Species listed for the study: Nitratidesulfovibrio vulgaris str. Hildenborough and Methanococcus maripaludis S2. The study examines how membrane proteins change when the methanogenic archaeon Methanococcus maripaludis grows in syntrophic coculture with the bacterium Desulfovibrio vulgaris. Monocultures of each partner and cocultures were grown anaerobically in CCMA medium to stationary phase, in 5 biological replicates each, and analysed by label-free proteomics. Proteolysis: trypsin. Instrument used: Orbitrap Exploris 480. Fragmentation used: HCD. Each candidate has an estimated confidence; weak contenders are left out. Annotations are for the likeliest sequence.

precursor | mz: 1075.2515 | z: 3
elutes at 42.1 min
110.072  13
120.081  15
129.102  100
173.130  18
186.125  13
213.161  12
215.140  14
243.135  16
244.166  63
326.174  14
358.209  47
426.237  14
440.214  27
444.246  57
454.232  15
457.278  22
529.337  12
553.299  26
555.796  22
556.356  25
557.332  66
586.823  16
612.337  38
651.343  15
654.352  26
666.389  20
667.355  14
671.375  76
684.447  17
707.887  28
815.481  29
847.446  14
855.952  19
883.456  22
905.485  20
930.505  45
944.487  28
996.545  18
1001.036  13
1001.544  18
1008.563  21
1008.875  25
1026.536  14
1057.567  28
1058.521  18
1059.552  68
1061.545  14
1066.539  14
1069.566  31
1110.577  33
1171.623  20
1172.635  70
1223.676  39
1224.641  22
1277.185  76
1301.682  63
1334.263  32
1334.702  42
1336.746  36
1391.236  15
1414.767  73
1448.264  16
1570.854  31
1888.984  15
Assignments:
m/z 244.166: y(2) +PK
m/z 358.209: y(3) +N
m/z 457.278: y(4) +V
m/z 684.447: y(6) +KV
m/z 815.481: y(7) +M
m/z 930.505: y(8) +D
m/z 1059.552: y(9) +E
m/z 1172.635: y(10) +I
m/z 586.823: y(10)++
m/z 1301.682: y(11) +E
m/z 651.343: y(11)++
m/z 1414.767: y(12) +L
m/z 707.887: y(12)++
m/z 1570.854: y(14) +GV
m/z 944.487: y(17)++ +STE
m/z 1001.036: y(18)++ +I
m/z 1057.567: y(19)++ +I
m/z 1277.185: y(23)++
m/z 1448.264: y(26)++ +DIN
m/z 444.246: b(4)
m/z 557.332: b(5) +I
m/z 671.375: b(6) +N
m/z 883.456: b(8) +PD
m/z 996.545: b(9) +L
m/z 1110.577: b(10) +N
m/z 555.796: b(10)++
m/z 1223.676: b(11) +I
m/z 612.337: b(11)++
m/z 1336.746: b(12) +I
m/z 855.952: b(16)++
m/z 905.485: b(17)++ +V
m/z 1026.536: b(19)++ +LE
m/z 1334.702: b(24)++
m/z 129.102: y(1)-H2O
m/z 426.237: b(4)-H2O
m/z 654.352: b(6)-NH3
m/z 847.446: b(16)-NH3++
m/z 173.130: a(2)
m/z 529.337: a(5)
m/z 1069.566: precursor-NH3+++
m/z 213.161: VL internal
m/z 215.140: LE-CO internal
m/z 243.135: LE internal
m/z 326.174: PDL internal
m/z 440.214: DINP internal
m/z 553.299: PDLNI internal
m/z 1001.544: y(18)++ 13C
Top hit: SLKDINPDLNIISTEGVLEIEDMKVVNPK [99%]
Chemical formula: C141H239N35O48S | Monoisotopic mass: 3222.7057 Da | Species: Methanococcus maripaludis | Residues whose order the peaks leave open: S1-K3, P7-D8, S13-E15, P28-K29